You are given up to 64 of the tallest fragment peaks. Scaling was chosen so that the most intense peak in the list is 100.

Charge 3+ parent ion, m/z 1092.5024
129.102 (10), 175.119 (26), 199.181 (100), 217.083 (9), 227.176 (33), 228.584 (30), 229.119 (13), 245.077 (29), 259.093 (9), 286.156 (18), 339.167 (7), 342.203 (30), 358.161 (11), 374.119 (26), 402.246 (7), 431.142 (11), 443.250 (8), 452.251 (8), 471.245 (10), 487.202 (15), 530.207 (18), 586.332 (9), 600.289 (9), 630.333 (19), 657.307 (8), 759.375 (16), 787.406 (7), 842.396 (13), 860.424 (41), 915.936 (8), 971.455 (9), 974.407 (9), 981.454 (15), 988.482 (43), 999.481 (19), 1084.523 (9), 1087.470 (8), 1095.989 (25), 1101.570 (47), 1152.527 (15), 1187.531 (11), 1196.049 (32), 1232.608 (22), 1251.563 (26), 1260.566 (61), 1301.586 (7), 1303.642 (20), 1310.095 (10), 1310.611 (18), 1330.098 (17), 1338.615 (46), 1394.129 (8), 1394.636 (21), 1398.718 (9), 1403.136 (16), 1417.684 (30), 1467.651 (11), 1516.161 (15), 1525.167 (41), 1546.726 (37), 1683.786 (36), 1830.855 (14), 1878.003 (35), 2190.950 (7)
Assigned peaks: 175.119 y1 +R; 402.246 y3 +NL; 630.333 y5 +NN; 759.375 y6 +E; 860.424 y7 +T; 988.482 y8 +Q; 1101.570 y9 +L; 1232.608 y10 +M; 1303.642 y11 +A; 1417.684 y12 +N; 1546.726 y13 +E; 1683.786 y14 +H; 842.396 y14^2+; 1830.855 y15 +F; 915.936 y15^2+; 981.454 y16^2+ +M; 2190.950 y18 +ND; 1095.989 y18^2+; 1152.527 y19^2+ +I; 1196.049 y20^2+ +S; 1260.566 y21^2+ +E; 1310.095 y22^2+ +V; 1338.615 y23^2+ +G; 1403.136 y24^2+ +E; 1467.651 y25^2+ +E; 1525.167 y26^2+ +D; 227.176 b2 +II; 342.203 b3 +D; 471.245 b4 +E; 600.289 b5 +E; 657.307 b6 +G; 971.455 y8-17; 1087.470 y18-17^2+; 1187.531 y20-17^2+; 1251.563 y21-18^2+; 1301.586 y22-17^2+; 1330.098 y23-17^2+; 1394.129 y24-18^2+; 1516.161 y26-18^2+; 199.181 a2; 443.250 a4; 217.083 int(ES); 229.119 int(ID); 245.077 int(DE); 259.093 int(EE); 358.161 int(IDE); 374.119 int(DEE); 431.142 int(DEEG); 487.202 int(IDEE); 1394.636 y24-18^2+ M+1
Assignment: IIDEEGVESINDMFHENAMLQTENNNLR
Estimated confidence: confident
Modified residues: none; Molecular formula: C136H215N39O51S2; Matched intensity: 84%; Backbone bonds with an ion: 23 of 27; From protein: Kinesin-like protein KIF21A (KIF21A, Q7Z4S6); Stretches of unproven order: N11-D12, N26-L27

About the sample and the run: The sample was prepared from Homo sapiens. Experimental condition: material: stress granule immunoprecipitate; genotype: FUS wild type; treatment: anti-GFP pull-down (GFP-G3BP1); stress: sodium arsenite 0.5 mM. Digestion protease: trypsin. Note that the data were acquired on Orbitrap Exploris 480 with HCD fragmentation.